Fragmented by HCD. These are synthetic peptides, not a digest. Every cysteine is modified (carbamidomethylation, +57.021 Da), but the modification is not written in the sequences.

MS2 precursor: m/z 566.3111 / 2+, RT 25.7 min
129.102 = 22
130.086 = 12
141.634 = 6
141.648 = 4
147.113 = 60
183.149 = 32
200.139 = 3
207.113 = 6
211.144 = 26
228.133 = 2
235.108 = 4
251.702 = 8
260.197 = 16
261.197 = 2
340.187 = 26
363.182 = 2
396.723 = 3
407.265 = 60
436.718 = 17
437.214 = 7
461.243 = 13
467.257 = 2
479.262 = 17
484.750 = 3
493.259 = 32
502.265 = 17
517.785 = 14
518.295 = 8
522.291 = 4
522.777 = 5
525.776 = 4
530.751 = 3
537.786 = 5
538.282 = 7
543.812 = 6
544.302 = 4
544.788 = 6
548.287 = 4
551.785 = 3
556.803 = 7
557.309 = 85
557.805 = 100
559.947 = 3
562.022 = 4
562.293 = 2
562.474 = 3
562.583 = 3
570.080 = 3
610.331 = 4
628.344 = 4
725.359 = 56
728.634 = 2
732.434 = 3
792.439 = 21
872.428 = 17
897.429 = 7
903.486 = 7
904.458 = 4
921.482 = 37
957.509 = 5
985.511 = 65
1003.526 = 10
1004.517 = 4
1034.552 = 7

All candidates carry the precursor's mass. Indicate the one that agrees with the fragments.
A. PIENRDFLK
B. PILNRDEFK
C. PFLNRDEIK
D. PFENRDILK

Final answer: A, PIENRDFLK.

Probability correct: 99%
Peak annotations:
- parent-NH3++, 557.805
- parent-H2O++, 557.309
- b8, 985.511
- y1, 147.113
- y3, 407.265
- b6, 725.359
- y7, 921.482
- a2, 183.149
- b8++, 493.259
- b2, 211.144
- b3, 340.187
- y1-H2O, 129.102
- y6, 792.439
- b7, 872.428
- b7++, 436.718
- y2, 260.197
- y8++, 517.785
- y7++, 461.243
- y1-NH3, 130.086
- b5, 610.331
- y4, 522.291
- y7-NH3, 904.458
- y6++, 396.723
- b8-NH3++, 484.750
- b6++, 363.182